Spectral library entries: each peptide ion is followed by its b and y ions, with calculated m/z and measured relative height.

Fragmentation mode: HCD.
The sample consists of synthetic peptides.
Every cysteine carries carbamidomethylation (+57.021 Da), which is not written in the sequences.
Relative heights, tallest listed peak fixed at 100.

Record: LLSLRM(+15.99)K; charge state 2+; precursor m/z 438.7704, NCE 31
147.113(1.5%) y1+
227.175(17.5%) b2+
282.170(0.4%) y4++
294.148(1.3%) y2+
314.207(2.5%) b3+
325.686(14.1%) y5++
365.718(0.5%) b6++
382.228(23.7%) y6++
450.249(3.8%) y3+
563.333(8.5%) y4+
583.393(1.7%) b5+
650.365(100.0%) y5+
730.428(0.7%) b6+
763.449(23.3%) y6+

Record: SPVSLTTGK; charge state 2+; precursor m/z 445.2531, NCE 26
147.113(2.5%) y1+
185.092(33.1%) b2+
204.134(5.6%) y2+
284.160(15.5%) b3+
305.182(8.0%) y3+
353.211(2.6%) y7++
371.193(4.4%) b4+
401.737(80.7%) y8++
406.230(13.9%) y4+
484.277(1.9%) b5+
519.314(14.8%) y5+
585.324(0.4%) b6+
606.346(100.0%) y6+
705.414(69.4%) y7+
802.467(5.6%) y8+

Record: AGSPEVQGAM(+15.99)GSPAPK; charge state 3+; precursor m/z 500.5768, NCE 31
129.066(40.9%) b2+
147.113(16.4%) y1+
216.098(50.0%) b3+
244.166(100.0%) y2+
313.151(5.4%) b4+
315.203(12.8%) y3+
352.176(12.4%) y7++
387.694(5.9%) y8++
412.255(22.2%) y4+
442.193(22.5%) b5+
480.234(18.8%) y10++
541.262(25.8%) b6+
556.309(35.8%) y6+
642.816(23.1%) y13++
669.320(13.5%) b7+
686.332(23.5%) y14++
703.344(39.3%) y7+
726.342(13.2%) b8+
797.379(5.8%) b9+
831.403(29.0%) y9+
959.461(12.1%) y10+

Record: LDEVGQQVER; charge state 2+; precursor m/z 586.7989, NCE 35
175.119(18.3%) y1+
229.118(66.0%) b2+
304.162(11.0%) y2+
358.161(44.9%) b3+
358.688(0.8%) y6++
403.230(10.1%) y3+
408.222(1.7%) y7++
457.229(2.7%) b4+
530.257(0.6%) y9++
531.289(15.1%) y4+
642.309(3.0%) b6+
659.347(11.6%) y5+
716.369(100.0%) y6+
815.437(30.4%) y7+
869.436(0.5%) b8+
944.480(20.6%) y8+
1059.506(18.3%) y9+

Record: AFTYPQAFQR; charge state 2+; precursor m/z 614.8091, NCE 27
175.119(1.9%) y1+
219.113(17.0%) b2+
303.178(1.0%) y2+
320.160(22.6%) b3+
325.174(0.2%) y5++
373.701(32.4%) y6++
450.246(2.5%) y3+
455.233(12.7%) y7++
483.224(1.2%) b4+
505.756(0.7%) y8++
521.283(3.6%) y4+
579.291(1.0%) y9++
580.277(0.2%) b5+
649.342(3.9%) y5+
708.335(0.2%) b6+
746.394(100.0%) y6+
779.372(0.2%) b7+
909.458(14.7%) y7+
1010.505(19.6%) y8+